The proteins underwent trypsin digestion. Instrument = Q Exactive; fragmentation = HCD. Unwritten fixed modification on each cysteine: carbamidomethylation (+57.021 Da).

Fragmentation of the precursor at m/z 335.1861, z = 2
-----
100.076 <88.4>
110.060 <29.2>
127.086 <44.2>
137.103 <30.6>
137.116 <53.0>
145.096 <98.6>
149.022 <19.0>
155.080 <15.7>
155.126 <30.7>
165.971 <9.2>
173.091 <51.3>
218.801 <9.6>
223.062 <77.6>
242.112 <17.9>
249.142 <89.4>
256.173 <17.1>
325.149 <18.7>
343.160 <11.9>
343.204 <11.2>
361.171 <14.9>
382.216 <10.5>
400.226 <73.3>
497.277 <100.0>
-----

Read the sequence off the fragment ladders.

For the precursor at m/z 335.1861 in charge state 2+, the neutral mass is 668.358 Da.

y fragments, read from the C-terminus, starting with one water and one proton (19.018):
y1 155.126: +136.108 = K(+8.01)
y2 256.173: +101.047 = T
y3 343.204: +87.031 = S
y4 400.226: +57.022 = G
y5 497.277: +97.051 = P
Difference between MH+ and the last y ion: 172.09 = perhaps A + T (order unknown)

That gives <gap 172.09>PGSTK[+8.0142]; these steps do not settle the rest.

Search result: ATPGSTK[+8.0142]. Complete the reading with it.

AT weighs 172.085, for the gap of 172.09.
Calculated mass 668.358 Da; observed 668.358 Da.

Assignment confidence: confident
Assigned peaks:
- 497.277: y5
- 145.096: a2
- 249.142: y5^2
- 400.226: y4
- 137.116: y1-H2O
- 173.091: b2
- 155.126: y1
- 242.112: internal PGS
- 256.173: y2
- 155.080: b2-H2O
- 343.160: internal TPGS
- 343.204: y3
- 382.216: y4-H2O